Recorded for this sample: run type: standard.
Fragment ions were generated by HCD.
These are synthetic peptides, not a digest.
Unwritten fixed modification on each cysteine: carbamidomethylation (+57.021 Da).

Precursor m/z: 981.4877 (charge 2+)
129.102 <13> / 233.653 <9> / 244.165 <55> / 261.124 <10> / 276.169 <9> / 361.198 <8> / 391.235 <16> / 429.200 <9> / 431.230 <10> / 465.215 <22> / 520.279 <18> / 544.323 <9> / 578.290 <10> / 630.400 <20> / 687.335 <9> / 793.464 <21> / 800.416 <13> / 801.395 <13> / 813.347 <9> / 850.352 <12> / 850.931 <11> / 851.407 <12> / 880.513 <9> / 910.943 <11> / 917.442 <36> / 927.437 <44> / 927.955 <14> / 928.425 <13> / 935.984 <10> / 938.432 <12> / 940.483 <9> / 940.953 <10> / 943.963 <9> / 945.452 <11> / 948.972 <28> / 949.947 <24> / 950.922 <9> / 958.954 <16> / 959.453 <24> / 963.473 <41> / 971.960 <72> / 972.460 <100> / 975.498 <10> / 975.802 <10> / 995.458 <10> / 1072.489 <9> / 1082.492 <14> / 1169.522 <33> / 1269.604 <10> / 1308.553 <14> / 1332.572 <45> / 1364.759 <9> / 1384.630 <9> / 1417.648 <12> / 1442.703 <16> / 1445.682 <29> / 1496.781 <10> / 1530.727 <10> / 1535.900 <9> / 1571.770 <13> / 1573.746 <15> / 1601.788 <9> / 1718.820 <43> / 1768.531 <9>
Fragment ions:
- 244.165: y2 +PK
- 391.235: y3 +F
- 520.279: y4 +E
- 995.458: y8
- 1082.492: y9 +S
- 1169.522: y10 +S
- 1332.572: y11 +Y
- 1445.682: y12 +L
- 1573.746: y13 +Q
- 917.442: y15^2 +FL
- 276.169: b2 +KF
- 630.400: b5 +LQL
- 793.464: b6 +Y
- 1442.703: b12
- 1571.770: b13 +E
- 1718.820: b14 +F
- 129.102: y1-H2O
- 851.407: b14-NH3^2
Possible peptides:
1) KFLQLYSSSCIDEFPK (99%)
Modifications: only the fixed ones; Theoretical neutral mass: 1960.9605 Da; Error: +0.2 ppm